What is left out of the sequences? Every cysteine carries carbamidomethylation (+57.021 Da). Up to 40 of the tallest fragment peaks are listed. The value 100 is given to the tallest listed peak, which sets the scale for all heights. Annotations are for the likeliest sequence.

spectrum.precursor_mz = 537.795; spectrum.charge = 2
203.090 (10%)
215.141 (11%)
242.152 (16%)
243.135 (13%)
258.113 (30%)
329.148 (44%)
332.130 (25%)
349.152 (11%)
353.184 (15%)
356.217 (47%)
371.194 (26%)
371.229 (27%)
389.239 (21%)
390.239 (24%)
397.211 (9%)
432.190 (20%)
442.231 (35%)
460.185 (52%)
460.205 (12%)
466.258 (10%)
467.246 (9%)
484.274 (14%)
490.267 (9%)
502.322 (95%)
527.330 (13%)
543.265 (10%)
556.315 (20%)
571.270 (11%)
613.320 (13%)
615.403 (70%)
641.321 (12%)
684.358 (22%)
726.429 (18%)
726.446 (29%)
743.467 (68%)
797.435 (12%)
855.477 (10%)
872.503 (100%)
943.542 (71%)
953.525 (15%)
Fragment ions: 389.239 y3 +ELK, 502.322 y4 +L, 615.403 y5 +I, 743.467 y6 +Q, 872.503 y7 +E, 943.542 y8 +A, 332.130 b3 +MAE, 460.185 b4 +Q, 371.229 y3-H2O, 726.446 y6-NH3, 855.477 y7-NH3, 432.190 a4, 215.141 LE-CO internal, 243.135 LE internal, 356.217 ILE internal, 371.194 EQI internal, 442.231 AEQI internal, 484.274 EQIL internal
Peptide: MAEQILELK (99%)
PTMs: none
Calculated mass: 1073.5791 Da
Explained intensity: 68%
Bonds covered: 6 of 8
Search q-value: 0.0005
Observed mass: 1073.575 Da

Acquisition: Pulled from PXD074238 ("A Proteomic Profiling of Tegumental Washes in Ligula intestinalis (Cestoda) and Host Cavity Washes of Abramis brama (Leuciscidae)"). The study characterises the host–parasite interface between Ligula intestinalis plerocercoids and their fish host, the common bream. Proteomes of tegumental washes from the parasite surface and of body cavity washes from infected and uninfected bream were compared, with each sample run in duplicate. Sample conditions: extract: PBS wash with protease inhibitors. The digesting enzyme was trypsin. Mass spectrometer used: timsTOF Pro.